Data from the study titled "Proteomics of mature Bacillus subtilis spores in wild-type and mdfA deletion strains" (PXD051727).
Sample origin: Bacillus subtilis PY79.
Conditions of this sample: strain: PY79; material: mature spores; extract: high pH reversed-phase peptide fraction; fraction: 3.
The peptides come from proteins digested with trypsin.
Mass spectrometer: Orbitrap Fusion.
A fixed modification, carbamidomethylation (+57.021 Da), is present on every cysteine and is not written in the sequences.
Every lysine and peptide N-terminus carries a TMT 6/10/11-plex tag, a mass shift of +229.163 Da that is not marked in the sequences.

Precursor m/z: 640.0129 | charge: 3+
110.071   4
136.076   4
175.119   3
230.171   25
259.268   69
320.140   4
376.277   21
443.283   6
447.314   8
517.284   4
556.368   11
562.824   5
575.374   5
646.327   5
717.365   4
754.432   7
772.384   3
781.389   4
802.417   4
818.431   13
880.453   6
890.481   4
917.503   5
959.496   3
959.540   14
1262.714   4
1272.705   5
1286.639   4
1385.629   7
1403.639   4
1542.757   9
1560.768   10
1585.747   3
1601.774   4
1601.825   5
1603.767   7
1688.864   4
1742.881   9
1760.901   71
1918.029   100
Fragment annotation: none
Top hit: not identified
Observed mass: 1917.017 Da